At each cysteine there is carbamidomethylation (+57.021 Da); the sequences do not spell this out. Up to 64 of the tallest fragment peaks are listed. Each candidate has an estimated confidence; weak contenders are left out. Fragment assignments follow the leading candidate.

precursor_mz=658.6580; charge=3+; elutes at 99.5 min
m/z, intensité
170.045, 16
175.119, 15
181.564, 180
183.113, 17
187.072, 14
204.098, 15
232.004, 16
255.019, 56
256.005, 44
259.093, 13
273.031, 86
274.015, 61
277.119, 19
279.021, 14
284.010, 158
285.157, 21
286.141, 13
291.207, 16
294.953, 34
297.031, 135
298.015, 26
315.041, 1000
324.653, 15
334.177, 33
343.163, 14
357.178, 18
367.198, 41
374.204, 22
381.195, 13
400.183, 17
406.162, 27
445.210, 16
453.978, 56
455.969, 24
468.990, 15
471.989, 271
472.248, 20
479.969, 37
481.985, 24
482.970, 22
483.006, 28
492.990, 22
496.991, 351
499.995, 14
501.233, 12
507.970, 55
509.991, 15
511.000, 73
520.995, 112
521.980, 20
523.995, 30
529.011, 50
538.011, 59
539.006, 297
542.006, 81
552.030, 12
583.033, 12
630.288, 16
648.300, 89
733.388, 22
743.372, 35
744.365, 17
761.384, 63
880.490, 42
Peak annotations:
| m/z | ion |
|---|---|
| 648.300 | b(5) |
| 761.384 | b(6) |
| 743.372 | b(6)-H2O |
| 374.204 | y(3) |
| 733.388 | a(6) |
| 472.248 | b(8)-H2O^2+ |
| 357.178 | y(3)-NH3 |
| 630.288 | b(5)-H2O |
| 204.098 | y(2) |
| 324.653 | b(5)^2+ |
| 187.072 | y(2)-NH3 |
| 381.195 | b(6)^2+ |
Putative peptide: FTK[Acetyl]NDIISAFEEYK[Acetyl]NA (0.40); another sequence or form (0.60)
Observed mass: 1972.952 Da

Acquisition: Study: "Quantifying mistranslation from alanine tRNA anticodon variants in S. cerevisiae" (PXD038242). This one is from Saccharomyces cerevisiae. Bead-beating lysis, reduction/alkylation, LysC digestion (or Sulfo-NHS acetylation plus trypsin for Lys variants), C18 stage-tip desalting; C18 nanoLC 95-min gradient, Orbitrap Eclipse data-dependent HCD MS/MS. Sample conditions: material: cells; medium: medium lacking leucine and uracil. Protein digestion was performed with trypsin. The instrument was Orbitrap Eclipse, and the fragmentation method was HCD.